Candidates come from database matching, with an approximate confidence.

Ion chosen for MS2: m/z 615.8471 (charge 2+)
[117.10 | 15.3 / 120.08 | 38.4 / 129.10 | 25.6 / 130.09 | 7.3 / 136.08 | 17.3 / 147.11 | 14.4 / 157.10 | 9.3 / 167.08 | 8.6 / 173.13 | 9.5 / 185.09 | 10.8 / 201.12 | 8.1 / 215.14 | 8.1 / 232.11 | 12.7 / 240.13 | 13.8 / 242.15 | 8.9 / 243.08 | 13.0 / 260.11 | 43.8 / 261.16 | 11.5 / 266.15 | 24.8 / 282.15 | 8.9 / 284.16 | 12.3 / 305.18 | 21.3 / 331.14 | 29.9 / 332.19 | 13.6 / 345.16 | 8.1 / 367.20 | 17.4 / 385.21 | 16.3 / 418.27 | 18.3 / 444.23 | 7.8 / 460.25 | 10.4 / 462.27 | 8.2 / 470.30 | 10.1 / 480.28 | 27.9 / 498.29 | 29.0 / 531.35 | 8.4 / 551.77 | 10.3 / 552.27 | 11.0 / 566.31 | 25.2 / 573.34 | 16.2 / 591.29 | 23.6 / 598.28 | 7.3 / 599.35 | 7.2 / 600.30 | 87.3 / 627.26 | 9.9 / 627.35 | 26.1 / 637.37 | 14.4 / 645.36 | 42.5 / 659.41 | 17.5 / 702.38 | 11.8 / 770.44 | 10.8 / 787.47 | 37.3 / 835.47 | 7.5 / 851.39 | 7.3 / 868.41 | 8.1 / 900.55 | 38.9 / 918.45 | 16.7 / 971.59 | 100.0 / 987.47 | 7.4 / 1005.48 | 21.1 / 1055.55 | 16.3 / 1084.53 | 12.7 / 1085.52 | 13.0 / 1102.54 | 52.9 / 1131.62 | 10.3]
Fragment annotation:
- 129.10: y1-H2O
- 130.09: y1-NH3
- 147.11: y1
- 232.11: a2
- 260.11: b2
- 305.18: y3
- 331.14: b3
- 345.16: int. C(+57.02)AL
- 418.27: y4
- 444.23: b4
- 531.35: y5
- 566.31: y10++
- 659.41: y6
- 770.44: y7-NH3
- 787.47: y7
- 900.55: y8
- 971.59: y9
- 1131.62: y10
First choice: VC(+57.02)ALQQILGTK
ID confidence: firm, 99%
Modified residues: carbamidomethylation on C2 | Elemental formula: C53H95N15O16S | Calculated mass: 1229.6802 Da | Precursor mass error: -0.4 ppm | Explained intensity: 36% | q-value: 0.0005 | Species: Homo sapiens | Observed mass: 1229.680 Da | Termini: one end was not made by the enzyme | Order not shown by the fragments: G9-T10

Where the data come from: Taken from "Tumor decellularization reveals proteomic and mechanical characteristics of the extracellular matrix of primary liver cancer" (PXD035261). Species: Homo sapiens. The digestion used trypsin. Setup: Orbitrap Fusion Lumos, HCD.